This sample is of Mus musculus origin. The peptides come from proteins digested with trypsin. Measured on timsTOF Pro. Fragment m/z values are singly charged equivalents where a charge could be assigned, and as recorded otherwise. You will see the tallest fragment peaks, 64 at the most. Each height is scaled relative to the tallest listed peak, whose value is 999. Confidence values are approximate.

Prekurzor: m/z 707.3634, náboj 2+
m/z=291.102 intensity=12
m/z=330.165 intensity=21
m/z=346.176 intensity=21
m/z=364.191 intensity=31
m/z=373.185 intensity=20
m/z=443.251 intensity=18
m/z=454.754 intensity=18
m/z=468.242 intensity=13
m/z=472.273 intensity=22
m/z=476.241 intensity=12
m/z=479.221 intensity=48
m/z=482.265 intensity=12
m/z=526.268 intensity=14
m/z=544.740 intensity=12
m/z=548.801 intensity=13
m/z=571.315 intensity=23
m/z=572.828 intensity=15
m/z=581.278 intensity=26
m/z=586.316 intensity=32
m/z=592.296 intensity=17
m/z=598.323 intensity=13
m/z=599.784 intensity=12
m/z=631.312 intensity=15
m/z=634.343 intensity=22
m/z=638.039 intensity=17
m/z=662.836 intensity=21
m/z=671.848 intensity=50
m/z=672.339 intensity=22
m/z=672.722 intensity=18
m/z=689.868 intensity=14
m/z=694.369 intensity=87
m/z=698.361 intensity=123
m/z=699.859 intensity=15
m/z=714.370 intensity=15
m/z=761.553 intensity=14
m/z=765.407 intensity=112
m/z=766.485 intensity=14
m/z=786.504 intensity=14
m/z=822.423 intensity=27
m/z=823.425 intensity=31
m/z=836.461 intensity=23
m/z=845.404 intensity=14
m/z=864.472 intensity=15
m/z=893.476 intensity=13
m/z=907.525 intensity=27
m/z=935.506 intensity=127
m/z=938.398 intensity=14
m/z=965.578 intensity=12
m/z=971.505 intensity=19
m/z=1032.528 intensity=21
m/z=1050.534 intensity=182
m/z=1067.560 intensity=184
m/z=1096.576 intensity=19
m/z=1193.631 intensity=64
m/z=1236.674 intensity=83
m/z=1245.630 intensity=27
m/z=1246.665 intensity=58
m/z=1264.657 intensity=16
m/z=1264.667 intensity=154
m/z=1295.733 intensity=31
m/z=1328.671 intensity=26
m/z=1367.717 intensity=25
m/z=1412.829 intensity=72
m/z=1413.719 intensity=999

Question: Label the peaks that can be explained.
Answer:
1413.719	precursor
1050.534	b11
1264.667	b12
935.506	b10
698.361	precursor-H2O++
765.407	b8
694.369	b7
1236.674	a12
1246.665	b12-H2O
671.848	y12++
479.221	y3
364.191	y2
1245.630	y11
822.423	b9
581.278	b6
1032.528	b11-H2O
662.836	y12-H2O++
373.185	b4
443.251	int. LDK[hydroxyisobutyryl]
592.296	y4
631.312	y5-H2O

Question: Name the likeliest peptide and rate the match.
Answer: APGFAHLAGLDK[hydroxyisobutyryl]M
Estimated confidence: 0.90
Not ruled out: n/a